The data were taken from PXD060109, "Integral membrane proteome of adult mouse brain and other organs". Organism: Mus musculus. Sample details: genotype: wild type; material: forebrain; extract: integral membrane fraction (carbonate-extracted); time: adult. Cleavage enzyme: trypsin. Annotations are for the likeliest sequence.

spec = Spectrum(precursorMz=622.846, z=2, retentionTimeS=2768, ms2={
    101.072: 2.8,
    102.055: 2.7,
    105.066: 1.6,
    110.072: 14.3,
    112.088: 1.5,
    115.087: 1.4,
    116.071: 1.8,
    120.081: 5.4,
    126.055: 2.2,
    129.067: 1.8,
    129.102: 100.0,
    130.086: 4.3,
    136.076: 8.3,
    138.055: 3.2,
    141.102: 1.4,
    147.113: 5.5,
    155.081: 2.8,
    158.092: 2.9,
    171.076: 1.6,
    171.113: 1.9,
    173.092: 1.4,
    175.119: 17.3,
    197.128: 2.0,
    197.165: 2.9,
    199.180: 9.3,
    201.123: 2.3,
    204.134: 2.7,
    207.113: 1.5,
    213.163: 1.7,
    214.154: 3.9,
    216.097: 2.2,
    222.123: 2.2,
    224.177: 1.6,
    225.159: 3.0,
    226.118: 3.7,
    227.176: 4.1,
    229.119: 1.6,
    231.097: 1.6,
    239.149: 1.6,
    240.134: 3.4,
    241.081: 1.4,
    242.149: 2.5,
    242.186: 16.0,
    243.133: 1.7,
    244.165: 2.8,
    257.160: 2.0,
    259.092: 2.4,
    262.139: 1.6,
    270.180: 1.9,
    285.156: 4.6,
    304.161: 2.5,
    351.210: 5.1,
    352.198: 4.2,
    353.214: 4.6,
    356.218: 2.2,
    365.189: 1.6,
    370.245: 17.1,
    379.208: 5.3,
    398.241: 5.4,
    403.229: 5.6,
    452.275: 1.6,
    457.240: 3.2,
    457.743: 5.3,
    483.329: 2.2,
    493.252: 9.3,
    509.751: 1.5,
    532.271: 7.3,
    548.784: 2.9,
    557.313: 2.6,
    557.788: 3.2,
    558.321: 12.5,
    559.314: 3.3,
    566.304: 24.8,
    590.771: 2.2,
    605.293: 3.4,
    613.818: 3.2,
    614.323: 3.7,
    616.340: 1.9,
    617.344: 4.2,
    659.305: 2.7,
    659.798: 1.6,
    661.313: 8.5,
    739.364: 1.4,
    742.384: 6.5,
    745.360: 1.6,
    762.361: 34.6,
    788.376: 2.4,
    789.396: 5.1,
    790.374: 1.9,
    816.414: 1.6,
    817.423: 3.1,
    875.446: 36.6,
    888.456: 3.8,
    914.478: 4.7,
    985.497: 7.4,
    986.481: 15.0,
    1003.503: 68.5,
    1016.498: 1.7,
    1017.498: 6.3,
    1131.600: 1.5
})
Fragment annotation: 1003.503 (y8), 875.446 (y7), 762.361 (y6), 566.304 (y9^2), 175.119 (y1), 370.245 (b3), 242.186 (b2), 986.481 (y8-17), 493.252 (y8-18^2), 661.313 (y5), 985.497 (y8-18), 532.271 (y4), 403.229 (y3), 353.214 (b3-17), 214.154 (QI-28 internal), 557.788 (y9-17^2), 225.159 (b2-17), 158.092 (y1-17), 101.072 (imm(Q)), 102.055 (imm(E)), 304.161 (y2), 242.149 (QI internal), 259.092 (EE internal), 201.123 (EV-28 internal), 483.329 (b4), 257.160 (KQ internal), 224.177 (b2-18), 231.097 (TE internal), 229.119 (EV internal), 1131.600 (y9), 112.088 (imm(R-17)), 241.081 (EE-18 internal)
Proposed sequence: IKQITEEVER - confident
Mods: none | Formula: C53H93N15O19 | Theoretical neutral mass: 1243.6772 Da | Explained intensity: 49% | Cleavages seen: 9 of 9 | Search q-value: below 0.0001 | Neutral mass: 1243.677 Da | Residues the ladder does not order: none